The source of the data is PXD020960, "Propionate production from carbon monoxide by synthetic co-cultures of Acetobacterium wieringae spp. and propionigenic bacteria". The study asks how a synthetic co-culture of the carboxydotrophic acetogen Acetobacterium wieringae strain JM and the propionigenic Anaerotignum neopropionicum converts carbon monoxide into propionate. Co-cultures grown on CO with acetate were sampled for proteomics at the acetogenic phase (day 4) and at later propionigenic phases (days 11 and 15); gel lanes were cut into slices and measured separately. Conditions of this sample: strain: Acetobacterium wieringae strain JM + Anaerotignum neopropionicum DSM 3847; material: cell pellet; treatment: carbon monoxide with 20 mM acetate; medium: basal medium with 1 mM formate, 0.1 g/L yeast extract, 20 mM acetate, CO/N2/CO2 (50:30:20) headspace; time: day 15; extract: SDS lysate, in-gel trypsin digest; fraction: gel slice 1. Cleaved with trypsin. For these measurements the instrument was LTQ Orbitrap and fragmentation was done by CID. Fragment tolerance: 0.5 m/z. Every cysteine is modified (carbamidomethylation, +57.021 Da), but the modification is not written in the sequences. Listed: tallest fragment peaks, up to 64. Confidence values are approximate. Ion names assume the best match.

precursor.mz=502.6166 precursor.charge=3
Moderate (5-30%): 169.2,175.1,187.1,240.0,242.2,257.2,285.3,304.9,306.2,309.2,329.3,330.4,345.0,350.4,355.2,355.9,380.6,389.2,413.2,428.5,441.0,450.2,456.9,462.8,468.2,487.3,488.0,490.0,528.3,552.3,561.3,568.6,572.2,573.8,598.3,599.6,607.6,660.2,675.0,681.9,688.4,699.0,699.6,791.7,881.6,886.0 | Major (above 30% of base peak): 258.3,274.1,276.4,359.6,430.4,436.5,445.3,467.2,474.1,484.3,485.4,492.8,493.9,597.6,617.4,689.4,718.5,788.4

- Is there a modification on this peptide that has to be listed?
  No modification to report.

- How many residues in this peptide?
  13 residues.

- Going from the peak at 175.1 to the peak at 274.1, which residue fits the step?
  Gap of 99.0 observed, consistent with residue mass 99.1 for valine (V).

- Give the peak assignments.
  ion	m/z
y1	175.1
y2-17	257.2
y2	274.1
b3	329.3
y6^2	359.6
y3	389.2
b8^2	445.3
y5	617.4
b6 or y12^2	689.4
y6	718.5
b7	788.4

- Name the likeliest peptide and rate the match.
  KVTFVNVTIDDVR (prob. 0.99)

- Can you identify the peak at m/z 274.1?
  mz=274.1; ion=y2; description=the last 2 residues (VR), charge 1+